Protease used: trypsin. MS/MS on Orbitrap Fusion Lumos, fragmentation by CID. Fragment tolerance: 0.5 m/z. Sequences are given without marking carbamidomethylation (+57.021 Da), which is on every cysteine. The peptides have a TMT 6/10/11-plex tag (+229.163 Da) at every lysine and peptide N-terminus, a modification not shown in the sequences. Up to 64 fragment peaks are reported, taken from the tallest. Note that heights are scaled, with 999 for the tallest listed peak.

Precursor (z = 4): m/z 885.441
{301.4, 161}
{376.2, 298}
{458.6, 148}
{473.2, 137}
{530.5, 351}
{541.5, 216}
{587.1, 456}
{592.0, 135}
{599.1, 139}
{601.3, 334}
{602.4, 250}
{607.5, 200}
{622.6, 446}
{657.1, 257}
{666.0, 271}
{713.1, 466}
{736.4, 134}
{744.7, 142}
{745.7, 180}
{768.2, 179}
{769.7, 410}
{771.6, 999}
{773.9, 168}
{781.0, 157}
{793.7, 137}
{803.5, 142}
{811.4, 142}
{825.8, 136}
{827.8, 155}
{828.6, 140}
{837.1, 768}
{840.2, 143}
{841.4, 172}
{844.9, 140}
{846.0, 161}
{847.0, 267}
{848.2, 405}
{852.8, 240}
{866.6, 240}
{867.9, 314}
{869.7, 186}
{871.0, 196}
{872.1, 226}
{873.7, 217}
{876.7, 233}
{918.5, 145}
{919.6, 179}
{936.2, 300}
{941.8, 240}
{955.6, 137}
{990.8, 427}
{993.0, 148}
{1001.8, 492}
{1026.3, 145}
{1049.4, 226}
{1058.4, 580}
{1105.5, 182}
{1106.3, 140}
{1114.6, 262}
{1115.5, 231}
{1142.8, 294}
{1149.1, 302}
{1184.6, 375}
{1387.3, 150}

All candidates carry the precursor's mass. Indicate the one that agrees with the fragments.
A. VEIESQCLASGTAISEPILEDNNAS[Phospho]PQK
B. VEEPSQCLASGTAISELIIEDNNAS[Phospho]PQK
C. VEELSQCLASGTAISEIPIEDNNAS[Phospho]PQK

Answer: B
Matched ions (b and y): 8 for A, 15 for B and 8 for C.

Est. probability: 0.99
Explained peaks:
837.1,b14 2+
1058.4,b18 2+
1001.8,b17 2+
990.8,y15 2+
601.3,y3
936.2,b16-H2O 2+
376.2,y1
1114.6,b19 2+
607.5,y9-H3PO4 2+
1105.5,y18 2+ or b19-H2O 2+
768.2,y4
841.4,y13-H3PO4 2+
1026.3,y16 2+